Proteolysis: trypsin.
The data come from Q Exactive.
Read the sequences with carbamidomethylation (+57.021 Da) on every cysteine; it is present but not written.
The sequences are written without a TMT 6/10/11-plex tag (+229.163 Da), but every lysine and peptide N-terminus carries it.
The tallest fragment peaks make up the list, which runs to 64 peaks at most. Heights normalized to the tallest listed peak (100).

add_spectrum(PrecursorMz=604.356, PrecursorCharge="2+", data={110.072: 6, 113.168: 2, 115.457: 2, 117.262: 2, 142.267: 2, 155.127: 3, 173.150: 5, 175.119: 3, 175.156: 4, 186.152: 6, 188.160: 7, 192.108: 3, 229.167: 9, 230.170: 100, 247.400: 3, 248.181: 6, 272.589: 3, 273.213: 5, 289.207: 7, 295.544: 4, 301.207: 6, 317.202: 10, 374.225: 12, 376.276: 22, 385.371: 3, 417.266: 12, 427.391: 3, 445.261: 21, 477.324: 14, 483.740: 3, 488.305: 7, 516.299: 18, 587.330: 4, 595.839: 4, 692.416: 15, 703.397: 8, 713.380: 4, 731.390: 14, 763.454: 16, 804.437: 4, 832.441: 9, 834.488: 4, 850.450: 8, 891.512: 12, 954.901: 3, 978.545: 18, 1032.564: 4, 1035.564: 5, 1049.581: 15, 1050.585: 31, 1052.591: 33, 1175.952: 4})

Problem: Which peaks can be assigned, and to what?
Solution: 230.170 intact tag, 289.207 a1+, 317.202 b1+, 374.225 b2+, 376.276 y1+, 417.266 a3+, 445.261 b3+, 477.324 y2+, 488.305 a4+, 516.299 b4+, 595.839 precursor-NH3++, 692.416 y4+, 703.397 a6+, 713.380 b6-H2O+, 731.390 b6+, 763.454 y5+, 832.441 b7+, 834.488 y6+, 891.512 y7+

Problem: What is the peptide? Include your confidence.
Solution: SGAASQTK
Probability correct: 99%